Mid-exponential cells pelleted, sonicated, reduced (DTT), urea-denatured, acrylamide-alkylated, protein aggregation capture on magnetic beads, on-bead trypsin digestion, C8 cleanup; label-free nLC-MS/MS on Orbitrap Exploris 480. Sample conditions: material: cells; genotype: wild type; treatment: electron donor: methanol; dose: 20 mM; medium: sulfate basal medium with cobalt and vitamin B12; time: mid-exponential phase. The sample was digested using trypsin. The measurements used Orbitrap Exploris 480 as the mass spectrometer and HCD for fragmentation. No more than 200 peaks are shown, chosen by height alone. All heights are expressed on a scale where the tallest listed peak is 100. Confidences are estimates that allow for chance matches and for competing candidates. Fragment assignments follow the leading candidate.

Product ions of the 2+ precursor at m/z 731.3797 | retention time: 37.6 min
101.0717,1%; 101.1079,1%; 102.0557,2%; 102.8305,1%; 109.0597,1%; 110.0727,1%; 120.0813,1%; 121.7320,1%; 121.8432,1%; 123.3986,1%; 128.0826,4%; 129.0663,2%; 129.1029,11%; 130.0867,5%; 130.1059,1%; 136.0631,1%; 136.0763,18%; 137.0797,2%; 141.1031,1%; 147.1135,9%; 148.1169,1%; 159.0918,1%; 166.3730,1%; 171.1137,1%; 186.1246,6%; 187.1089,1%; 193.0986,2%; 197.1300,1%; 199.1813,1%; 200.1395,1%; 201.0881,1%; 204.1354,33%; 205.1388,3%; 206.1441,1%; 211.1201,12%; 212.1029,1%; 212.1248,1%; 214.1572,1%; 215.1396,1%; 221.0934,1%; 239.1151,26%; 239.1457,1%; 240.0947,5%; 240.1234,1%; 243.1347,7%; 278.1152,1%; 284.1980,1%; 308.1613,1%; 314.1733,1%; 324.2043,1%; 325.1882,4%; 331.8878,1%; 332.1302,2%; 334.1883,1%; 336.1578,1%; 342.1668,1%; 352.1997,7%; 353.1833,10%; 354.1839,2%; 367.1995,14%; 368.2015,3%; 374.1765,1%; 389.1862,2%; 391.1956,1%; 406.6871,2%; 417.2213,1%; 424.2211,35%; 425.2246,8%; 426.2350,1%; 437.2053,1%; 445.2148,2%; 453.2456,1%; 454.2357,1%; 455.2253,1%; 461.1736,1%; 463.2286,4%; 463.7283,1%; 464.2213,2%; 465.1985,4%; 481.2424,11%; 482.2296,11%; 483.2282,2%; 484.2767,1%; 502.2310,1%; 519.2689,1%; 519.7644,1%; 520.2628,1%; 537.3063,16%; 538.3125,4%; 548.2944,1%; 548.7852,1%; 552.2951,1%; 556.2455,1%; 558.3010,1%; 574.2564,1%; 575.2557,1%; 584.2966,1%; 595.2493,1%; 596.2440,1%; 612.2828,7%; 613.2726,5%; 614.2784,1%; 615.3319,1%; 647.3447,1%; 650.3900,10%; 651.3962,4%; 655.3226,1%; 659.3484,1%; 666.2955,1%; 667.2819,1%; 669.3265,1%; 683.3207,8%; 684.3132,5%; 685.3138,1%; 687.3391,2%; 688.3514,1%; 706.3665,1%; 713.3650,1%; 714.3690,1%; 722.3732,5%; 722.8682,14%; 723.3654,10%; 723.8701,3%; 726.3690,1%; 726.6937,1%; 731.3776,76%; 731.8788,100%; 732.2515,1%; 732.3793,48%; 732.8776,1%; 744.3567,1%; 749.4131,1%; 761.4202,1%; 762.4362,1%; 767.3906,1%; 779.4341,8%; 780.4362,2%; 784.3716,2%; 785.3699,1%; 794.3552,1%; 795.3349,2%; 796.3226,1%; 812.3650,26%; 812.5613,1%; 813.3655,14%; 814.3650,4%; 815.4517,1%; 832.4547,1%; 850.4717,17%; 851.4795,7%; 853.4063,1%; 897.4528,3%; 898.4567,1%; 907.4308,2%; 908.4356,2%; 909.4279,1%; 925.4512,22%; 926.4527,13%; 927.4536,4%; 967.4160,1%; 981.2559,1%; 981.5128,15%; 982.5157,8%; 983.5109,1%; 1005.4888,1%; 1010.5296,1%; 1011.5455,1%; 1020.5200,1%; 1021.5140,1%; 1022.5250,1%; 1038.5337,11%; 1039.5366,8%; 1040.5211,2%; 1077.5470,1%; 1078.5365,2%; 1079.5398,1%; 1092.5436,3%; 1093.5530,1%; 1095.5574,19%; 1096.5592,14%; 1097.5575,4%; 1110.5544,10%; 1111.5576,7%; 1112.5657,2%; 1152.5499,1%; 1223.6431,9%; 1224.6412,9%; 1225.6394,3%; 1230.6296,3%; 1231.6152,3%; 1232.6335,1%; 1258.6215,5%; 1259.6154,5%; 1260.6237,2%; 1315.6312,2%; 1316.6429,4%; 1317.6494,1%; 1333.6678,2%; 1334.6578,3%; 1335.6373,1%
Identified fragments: none made
Potential peptides: not identified